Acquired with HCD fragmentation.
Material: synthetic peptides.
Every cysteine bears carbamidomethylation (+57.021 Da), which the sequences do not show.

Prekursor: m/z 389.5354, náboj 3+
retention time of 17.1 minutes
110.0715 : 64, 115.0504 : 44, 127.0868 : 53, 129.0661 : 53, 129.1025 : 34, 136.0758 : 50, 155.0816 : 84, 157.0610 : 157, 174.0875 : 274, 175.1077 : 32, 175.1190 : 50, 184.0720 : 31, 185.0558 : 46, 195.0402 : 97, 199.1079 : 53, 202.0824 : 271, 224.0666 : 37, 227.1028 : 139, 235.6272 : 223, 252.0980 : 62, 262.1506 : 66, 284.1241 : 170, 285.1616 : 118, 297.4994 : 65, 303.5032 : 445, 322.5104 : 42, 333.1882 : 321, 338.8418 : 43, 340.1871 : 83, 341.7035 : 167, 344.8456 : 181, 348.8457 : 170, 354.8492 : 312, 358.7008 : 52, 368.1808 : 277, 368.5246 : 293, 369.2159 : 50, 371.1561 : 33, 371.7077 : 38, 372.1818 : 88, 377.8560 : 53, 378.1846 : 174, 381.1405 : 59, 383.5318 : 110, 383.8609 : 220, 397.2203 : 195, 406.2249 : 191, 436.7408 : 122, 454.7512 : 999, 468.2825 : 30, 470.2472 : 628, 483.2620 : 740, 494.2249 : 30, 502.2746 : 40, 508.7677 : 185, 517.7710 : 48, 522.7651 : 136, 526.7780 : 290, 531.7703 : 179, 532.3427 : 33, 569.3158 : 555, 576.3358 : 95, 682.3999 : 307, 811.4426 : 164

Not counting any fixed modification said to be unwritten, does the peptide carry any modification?
Negative.

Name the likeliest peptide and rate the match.
NSGPEIVHASR
Match confidence: 99%
Other candidates: none found

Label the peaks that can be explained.
454.75 = y8^2, 483.26 = y9^2, 470.25 = y4, 569.32 = y5, 303.50 = y8^3, 333.19 = y3, 682.40 = y6, 526.78 = y10^2, 174.09 = a2, 202.08 = b2, 235.63 = y4^2, 383.86 = p-NH3^3, 397.22 = y7-H2O^2, 406.22 = y7^2, 284.12 = internal GPE, 341.70 = y6^2, 811.44 = y7, 227.10 = internal PE, 285.16 = y5^2, 383.53 = p-H2O^3, 155.08 = internal GP, 340.19 = internal PEI, 262.15 = y2, 110.07 = Imm-H, 199.11 = internal PE-CO, 127.09 = internal GP-CO, 175.12 = y1, 517.77 = y10-H2O^2, 185.06 = b2-NH3, 322.51 = y9^3, 371.16 = internal SGPE, 184.07 = b2-H2O